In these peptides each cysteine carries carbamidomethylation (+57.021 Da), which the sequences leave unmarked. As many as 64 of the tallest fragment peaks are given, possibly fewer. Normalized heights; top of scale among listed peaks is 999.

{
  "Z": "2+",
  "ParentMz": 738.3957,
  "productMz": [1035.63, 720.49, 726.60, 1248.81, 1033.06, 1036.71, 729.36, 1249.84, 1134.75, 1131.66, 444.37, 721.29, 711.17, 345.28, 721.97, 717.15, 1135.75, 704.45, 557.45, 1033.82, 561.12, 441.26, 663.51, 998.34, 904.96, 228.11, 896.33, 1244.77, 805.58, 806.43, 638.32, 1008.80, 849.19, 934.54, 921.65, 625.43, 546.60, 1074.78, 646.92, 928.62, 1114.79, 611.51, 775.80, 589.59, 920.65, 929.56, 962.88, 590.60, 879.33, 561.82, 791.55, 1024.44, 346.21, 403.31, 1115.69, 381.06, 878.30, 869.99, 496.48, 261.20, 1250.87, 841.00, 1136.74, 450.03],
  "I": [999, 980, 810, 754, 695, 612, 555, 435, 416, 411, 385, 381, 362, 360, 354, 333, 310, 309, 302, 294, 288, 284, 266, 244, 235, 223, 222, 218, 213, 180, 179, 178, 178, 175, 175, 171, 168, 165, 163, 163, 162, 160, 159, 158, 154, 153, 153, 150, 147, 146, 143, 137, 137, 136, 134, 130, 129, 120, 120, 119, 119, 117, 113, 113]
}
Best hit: NLNVDDTFLVLGR
ID confidence: 99%
Elemental formula: C65H106N18O21 | Monoisotopic mass: 1474.7780 Da | Error: -0.8 ppm | Bonds covered: 10 of 12 | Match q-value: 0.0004 | Observed mass: 1474.777 Da | Residues the ladder does not order: N1-L2, G12-R13
Annotated peaks:
228.11  b2
345.28  y3
403.31  y7^2
441.26  b4
444.37  y4
557.45  y5
704.45  y6
729.36  precursor-H2O^2
805.58  y7
920.65  y8
1035.63  y9
1036.71  y9+i
1131.66  b10
1134.75  y10
1135.75  y10+i
1244.77  b11
1248.81  y11
1249.84  y11+i

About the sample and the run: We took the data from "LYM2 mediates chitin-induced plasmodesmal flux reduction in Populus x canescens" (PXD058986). Organism: Populus tremula x Populus alba. Leaf extract chitin magnetic-bead pull-down, SDS-PAGE, excised gel region in-gel trypsin digest, C18 stage tip; nanoLC on Acclaim PepMap RSLC, Orbitrap Velos Pro, data-dependent top15 CID in ion trap (MaxQuant peak lists). Sample details: strain: INRA 717-1B4; material: leaf; extract: chitin bead affinity pull-down, SDS-PAGE gel slice in-gel tryptic digest. The proteins underwent trypsin digestion. Analysis was carried out on LTQ Orbitrap Velos. Low-resolution MS/MS; allow 0.5 m/z on fragment masses.